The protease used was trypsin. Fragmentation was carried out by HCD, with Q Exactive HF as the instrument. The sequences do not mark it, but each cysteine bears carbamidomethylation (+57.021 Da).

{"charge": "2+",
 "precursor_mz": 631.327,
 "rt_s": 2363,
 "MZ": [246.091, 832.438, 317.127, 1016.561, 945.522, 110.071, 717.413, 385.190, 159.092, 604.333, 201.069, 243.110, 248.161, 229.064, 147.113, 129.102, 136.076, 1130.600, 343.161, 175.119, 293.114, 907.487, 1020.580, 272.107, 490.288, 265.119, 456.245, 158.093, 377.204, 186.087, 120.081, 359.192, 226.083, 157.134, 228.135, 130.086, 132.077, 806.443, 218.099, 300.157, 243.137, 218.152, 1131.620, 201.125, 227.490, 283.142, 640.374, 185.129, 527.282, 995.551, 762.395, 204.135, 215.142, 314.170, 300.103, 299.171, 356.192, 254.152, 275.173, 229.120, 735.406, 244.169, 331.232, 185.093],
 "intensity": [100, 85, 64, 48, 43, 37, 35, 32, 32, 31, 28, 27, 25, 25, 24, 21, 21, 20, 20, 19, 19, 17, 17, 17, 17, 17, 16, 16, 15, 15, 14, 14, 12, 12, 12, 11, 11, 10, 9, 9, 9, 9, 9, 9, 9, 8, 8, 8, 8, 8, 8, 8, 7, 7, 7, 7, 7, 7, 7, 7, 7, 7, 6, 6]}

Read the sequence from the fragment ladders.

Precursor m/z 631.327, charge 2+, neutral mass 1260.639 Da.

y ladder, read from the C-terminal end, beginning with water plus a proton (19.018):
y1 147.113: +128.095 = K
y2 248.161: +101.048 = T
y3 377.204: +129.043 = E
y4 490.288: +113.084 = L/I
y5 604.333: +114.045 = N
y6 717.413: +113.080 = L/I
y7 832.438: +115.025 = D
y8 945.522: +113.084 = L/I
y9 1016.561: +71.039 = A
y10 1130.600: +114.039 = N
Difference between MH+ and the last y ion: 131.05 = M

b series from the N-terminal end, starting value H+ (1.007):
b2 246.091: +245.084 = tentatively M + N, order unknown
b3 317.127: +71.036 = A

The spectrum matches MNALDLNLETK, whose calculated mass is 1260.638 Da. The masses do not tell L from I, so that choice is not read from the ladders.

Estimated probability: 0.99
What each peak is:
246.09 b2
832.44 y7
317.13 b3
1016.56 y9
945.52 y8
717.41 y6
604.33 y5
248.16 y2
229.06 b2-17
147.11 y1
129.10 y1-18
1130.60 y10
343.16 int DLN
490.29 y4
456.25 int LDLN
158.09 int NA-28
377.20 y3
186.09 int NA
359.19 y3-18
157.13 int AL-28
228.14 int LN
130.09 y1-17
218.10 a2
300.16 int ALD
201.13 int LD-28
185.13 int AL
300.10 b3-17
299.17 int NAL
229.12 int LD